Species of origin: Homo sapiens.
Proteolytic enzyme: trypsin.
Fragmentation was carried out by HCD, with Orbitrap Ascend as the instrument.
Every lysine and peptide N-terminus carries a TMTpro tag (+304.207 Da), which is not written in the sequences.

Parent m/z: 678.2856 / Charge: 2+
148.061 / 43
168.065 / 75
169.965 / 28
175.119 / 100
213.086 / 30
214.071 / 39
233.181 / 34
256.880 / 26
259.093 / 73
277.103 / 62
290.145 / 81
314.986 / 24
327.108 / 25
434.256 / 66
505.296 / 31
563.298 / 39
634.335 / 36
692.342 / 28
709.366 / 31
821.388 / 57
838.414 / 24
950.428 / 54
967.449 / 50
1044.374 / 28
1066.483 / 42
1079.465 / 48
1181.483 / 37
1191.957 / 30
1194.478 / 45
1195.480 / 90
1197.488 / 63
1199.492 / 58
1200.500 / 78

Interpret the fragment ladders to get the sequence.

Precursor m/z 678.2856 at 2+ works out to 1354.557 Da neutral mass.

b series | from N-terminus | start H+ (1.007):
b1 434.256: +433.249 = E with the terminal +304.21
b2 563.298: +129.042 = E
b3 692.342: +129.044 = E
b4 821.388: +129.046 = E
b5 950.428: +129.040 = E
b6 1079.465: +129.037 = E
From: last b ion; to: whole peptide (MH+ - H2O); difference: 258.09 = maybe E + E

Putting the steps together: EEEEEE<gap 258.09>. This is not a full sequence.

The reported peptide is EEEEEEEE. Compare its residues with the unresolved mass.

258.09 Da is EE, whose residues add up to 258.085.
The peptide's calculated mass is 1354.558 Da.

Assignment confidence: very high
Peak assignments: 148.06 [y1] | 259.09 [y2-H2O] | 277.10 [y2] | 434.26 [b1] | 563.30 [b2] | 692.34 [b3] | 821.39 [b4] | 950.43 [b5] | 1079.47 [b6]